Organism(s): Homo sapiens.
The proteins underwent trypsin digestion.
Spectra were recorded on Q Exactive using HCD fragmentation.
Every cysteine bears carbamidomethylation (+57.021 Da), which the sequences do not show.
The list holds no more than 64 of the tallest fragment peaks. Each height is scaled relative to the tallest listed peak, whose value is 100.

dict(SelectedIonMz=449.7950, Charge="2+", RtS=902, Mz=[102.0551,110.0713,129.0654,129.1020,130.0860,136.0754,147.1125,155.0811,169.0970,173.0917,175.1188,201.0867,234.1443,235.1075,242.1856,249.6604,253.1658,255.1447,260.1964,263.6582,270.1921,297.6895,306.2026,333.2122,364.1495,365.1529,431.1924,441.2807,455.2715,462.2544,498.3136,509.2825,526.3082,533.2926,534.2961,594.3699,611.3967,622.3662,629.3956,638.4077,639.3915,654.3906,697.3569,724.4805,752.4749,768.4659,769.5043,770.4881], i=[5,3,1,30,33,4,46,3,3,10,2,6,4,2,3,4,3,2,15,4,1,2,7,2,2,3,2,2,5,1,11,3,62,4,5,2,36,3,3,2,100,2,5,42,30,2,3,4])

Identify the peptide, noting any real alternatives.
LRANALIK [99%]

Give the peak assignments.
147.11 (y1), 260.20 (y2), 629.40 (y6), 270.19 (b2), 455.27 (b4), 526.31 (b5), 263.66 (b5^2), 639.39 (b6), 752.47 (b7), 129.10 (y1-H2O), 130.09 (y1-NH3), 242.19 (y2-H2O), 768.47 (y7-NH3), 253.17 (b2-NH3), 509.28 (b5-NH3), 255.14 (b5-NH3^2), 622.37 (b6-NH3), 498.31 (a5), 611.40 (a6), 724.48 (a7), 441.28 (p-NH3^2)

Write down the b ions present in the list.
b2, b4, b5, b6 and b7.